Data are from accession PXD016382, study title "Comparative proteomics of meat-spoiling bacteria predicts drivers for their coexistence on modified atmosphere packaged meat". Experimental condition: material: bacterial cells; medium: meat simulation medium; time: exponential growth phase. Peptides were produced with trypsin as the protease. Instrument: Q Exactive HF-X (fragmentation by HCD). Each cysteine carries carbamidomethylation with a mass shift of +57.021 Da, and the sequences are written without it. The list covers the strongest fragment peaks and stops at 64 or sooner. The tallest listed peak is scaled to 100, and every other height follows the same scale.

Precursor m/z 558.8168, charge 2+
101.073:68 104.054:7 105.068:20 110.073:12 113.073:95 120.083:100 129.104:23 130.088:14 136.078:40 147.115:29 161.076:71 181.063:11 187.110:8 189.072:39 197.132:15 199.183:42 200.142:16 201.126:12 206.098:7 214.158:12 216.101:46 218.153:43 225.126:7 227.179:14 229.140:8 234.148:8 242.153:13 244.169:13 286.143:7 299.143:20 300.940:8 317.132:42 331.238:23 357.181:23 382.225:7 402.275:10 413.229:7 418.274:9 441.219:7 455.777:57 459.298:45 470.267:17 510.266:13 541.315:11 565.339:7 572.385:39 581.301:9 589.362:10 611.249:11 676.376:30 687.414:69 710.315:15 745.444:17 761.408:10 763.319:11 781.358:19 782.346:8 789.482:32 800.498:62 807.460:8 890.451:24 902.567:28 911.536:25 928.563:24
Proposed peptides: {"GMQLDLGAIAK": "99%"}
Formula: C48H85N13O15S
Calculated mass: 1115.6009 Da
Mass error: +16.3 ppm
Share of listed intensity explained: 50%
Bond coverage: 9 of 10
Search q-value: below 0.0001
Precursor neutral mass: 1115.619 Da
Stretches of unproven order: G1-M2
Interpreted peaks:
101.073 68 imm. Q
104.054 7 imm. M
105.068 20 ?
110.073 12 ?
113.073 95 ?
120.083 100 ?
129.104 23 y1-H2O
130.088 14 y1-NH3
136.078 40 ?
147.115 29 y1
161.076 71 a2
181.063 11 ?
187.110 8 ?
189.072 39 b2
197.132 15 ?
199.183 42 ?
200.142 16 y2-H2O
201.126 12 y2-NH3
206.098 7 ?
214.158 12 ?
216.101 46 ?
218.153 43 y2
225.126 7 ?
227.179 14 ?
229.140 8 ?
234.148 8 ?
242.153 13 LGA internal
244.169 13 ?
286.143 7 DLG internal
299.143 20 ?
300.940 8 ?
317.132 42 b3
331.238 23 y3
357.181 23 QLD internal
382.225 7 ?
402.275 10 y4
413.229 7 ?
418.274 9 ?
441.219 7 ?
455.777 57 y9-H2O²⁺
459.298 45 y5
470.267 17 QLDL internal
510.266 13 ?
541.315 11 ?
565.339 7 ?
572.385 39 y6
581.301 9 ?
589.362 10 ?
611.249 11 ?
676.376 30 ?
687.414 69 y7
710.315 15 ?
745.444 17 ?
761.408 10 ?
763.319 11 ?
781.358 19 ?
782.346 8 ?
789.482 32 ?
800.498 62 y8
807.460 8 ?
890.451 24 ?
902.567 28 ?
911.536 25 y9-NH3
928.563 24 y9